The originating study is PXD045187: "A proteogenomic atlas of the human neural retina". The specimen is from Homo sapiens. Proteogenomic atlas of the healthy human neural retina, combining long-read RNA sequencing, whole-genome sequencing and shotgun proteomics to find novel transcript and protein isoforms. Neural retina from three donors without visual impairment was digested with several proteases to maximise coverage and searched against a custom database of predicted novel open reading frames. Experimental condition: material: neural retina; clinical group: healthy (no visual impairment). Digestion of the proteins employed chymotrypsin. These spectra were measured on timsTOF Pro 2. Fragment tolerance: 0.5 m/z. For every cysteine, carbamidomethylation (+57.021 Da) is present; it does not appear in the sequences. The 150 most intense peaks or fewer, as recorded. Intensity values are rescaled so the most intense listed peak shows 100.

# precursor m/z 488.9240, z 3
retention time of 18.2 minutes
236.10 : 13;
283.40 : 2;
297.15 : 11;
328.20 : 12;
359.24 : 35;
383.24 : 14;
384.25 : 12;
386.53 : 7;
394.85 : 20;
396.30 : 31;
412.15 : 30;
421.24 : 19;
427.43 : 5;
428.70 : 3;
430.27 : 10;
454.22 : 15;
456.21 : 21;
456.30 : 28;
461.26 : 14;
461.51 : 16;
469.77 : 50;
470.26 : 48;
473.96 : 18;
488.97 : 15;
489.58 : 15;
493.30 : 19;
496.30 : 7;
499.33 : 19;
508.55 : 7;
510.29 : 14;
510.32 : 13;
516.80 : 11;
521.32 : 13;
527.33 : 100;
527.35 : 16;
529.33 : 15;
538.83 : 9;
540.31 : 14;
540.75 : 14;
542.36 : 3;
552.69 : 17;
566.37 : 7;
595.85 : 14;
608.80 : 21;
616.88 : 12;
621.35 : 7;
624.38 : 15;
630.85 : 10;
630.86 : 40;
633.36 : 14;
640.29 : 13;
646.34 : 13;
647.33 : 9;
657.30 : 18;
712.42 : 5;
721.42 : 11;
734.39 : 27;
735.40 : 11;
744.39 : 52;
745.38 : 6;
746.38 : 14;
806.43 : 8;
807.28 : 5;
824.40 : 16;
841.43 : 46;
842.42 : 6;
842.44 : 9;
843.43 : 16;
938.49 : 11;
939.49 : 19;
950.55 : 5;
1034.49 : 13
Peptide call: KVMPAPPPKENAW
Reliability: secure, 99%
Modifications: none
Elemental formula: C68H105N17O17S
Error: -6.4 ppm
Explained intensity: 42%
Source protein: Eukaryotic translation initiation factor 4B (EIF4B, P23588)
Protein positions: 472-484
Observed mass: 1463.750 Da
Order not fixed by the main ion series: K1-M3, E10-A12
Peak assignments:
527.33 b5
744.39 y6
469.77 y8++
841.43 y7
630.86 b12++
359.24 b3
456.30 b4
421.24 y7++ or b12+++
499.33 a5
473.96 b9++
824.40 y7-NH3
529.33 b10-H2O++
624.38 b6
510.29 b5-NH3
938.49 y8
721.42 b7
647.33 y5
496.30 y9-H2O++
745.38 y6 M+1
842.42 y7 M+1